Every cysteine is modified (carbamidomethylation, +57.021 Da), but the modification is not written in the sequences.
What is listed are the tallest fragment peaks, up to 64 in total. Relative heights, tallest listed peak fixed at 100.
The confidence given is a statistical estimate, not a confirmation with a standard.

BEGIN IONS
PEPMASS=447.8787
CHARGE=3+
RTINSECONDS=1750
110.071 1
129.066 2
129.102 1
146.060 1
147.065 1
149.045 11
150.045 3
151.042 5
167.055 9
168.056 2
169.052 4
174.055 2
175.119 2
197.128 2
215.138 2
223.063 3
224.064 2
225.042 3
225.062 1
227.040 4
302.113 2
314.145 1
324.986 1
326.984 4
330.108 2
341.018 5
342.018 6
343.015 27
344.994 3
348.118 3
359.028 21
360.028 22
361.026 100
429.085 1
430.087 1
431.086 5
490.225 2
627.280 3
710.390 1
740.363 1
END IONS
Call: ELACQIHDEAR - 0.90
Chemical formula: C54H88N18O20S | Mass error: -0.0 ppm | Backbone bonds with an ion: 4 of 10 | Protein: DEAD-box ATP-dependent RNA helicase 52 (RH52, Q9M2F9) | Species: Arabidopsis thaliana
Fragment assignments: y5 (627.280), y1 (175.119), a2 (215.138), y4 (490.225), y5^2 (314.145), y6 (740.363), imm. H (110.071)

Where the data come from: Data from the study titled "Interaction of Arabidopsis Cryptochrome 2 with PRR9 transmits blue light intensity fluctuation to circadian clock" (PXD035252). Species: Arabidopsis thaliana. Sample details: genotype: PRR9:PRR9-GFP transgenic; material: seedlings; treatment: blue light 40 µmol m-2 s-1; time: 5 h blue light from ZT0 (ZT5); medium: MS medium with 3% sucrose; extract: GFP-Trap immunoprecipitation of PRR9-GFP, on-bead trypsin digest. Proteins were cut into peptides with trypsin. Acquisition: HCD on Orbitrap Fusion Lumos.